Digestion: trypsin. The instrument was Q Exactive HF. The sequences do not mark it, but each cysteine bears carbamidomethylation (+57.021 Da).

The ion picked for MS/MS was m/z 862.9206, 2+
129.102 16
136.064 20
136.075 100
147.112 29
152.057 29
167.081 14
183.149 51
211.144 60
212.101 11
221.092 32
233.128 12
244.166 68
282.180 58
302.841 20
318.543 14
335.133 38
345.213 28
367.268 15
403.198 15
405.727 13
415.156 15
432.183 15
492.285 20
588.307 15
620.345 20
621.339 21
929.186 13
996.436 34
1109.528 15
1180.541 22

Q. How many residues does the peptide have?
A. A total of 16 residues.

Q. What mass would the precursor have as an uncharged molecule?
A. A neutral mass of 1723.827 Da follows from (m/z − 1.00728) × 2.

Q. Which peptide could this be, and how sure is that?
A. YGNPLALTCDGAFTPK
Confidence: 99%
Alternatives: none close

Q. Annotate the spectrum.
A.
147.112 y1
244.166 y2
345.213 y3
492.285 y4
620.345 y6
996.436 y9
1109.528 y10
221.092 b2
335.133 b3
432.183 b4
129.102 y1-H2O
415.156 b4-NH3
183.149 internal PL-CO
211.144 internal PL
212.101 internal NP
282.180 internal PLA
136.075 imm. Y

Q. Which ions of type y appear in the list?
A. y1, y2, y3, y4, y6, y9 and y10.

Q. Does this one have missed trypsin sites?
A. None.

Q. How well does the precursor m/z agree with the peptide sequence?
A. Since the calculated m/z is 862.9193, the error works out to +1.6 ppm.

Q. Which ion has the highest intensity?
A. m/z 136.075 is due to imm. Y, that is, the immonium ion of tyrosine.